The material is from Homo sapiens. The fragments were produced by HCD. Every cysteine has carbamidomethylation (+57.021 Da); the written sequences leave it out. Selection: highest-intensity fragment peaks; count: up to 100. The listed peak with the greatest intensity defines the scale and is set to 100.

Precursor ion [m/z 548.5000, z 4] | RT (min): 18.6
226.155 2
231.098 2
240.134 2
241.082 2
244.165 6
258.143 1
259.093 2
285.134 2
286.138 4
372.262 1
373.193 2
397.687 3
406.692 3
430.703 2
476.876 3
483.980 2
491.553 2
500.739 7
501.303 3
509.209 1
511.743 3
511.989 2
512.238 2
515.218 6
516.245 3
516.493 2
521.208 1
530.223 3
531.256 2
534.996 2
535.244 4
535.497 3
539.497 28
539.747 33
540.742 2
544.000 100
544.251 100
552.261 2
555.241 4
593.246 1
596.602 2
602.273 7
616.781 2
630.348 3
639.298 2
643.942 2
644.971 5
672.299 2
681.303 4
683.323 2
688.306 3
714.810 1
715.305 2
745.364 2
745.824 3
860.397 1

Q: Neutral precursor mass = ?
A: The m/z less the proton mass (1.00728), all multiplied by 4, is 2189.971 Da.

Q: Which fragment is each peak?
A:
m/z 244.165: y2
m/z 372.262: y3
m/z 501.303: y4
m/z 630.348: y5
m/z 745.364: y6
m/z 373.193: y6^2
m/z 860.397: y7
m/z 430.703: y7^2
m/z 552.261: y9^2
m/z 616.781: y10^2
m/z 681.303: y11^2
m/z 745.824: y12^2
m/z 602.273: y15^3
m/z 644.971: y16^3
m/z 483.980: y16^4
m/z 259.093: b2
m/z 226.155: y2-H2O
m/z 672.299: y11-H2O^2
m/z 241.082: b2-H2O
m/z 555.241: b5-H2O
m/z 683.323: b6-H2O
m/z 406.692: b7-H2O^2
m/z 593.246: b10-H2O^2
m/z 714.810: b12-H2O^2
m/z 715.305: b12-NH3^2
m/z 231.098: a2
m/z 544.000: precursor-H2O^4
m/z 544.251: precursor-NH3^4
m/z 240.134: int EK-H2O
m/z 258.143: int EK

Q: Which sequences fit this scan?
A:
1. EEKGEKEEEN[+0.9840]KDDEEKPK, 90%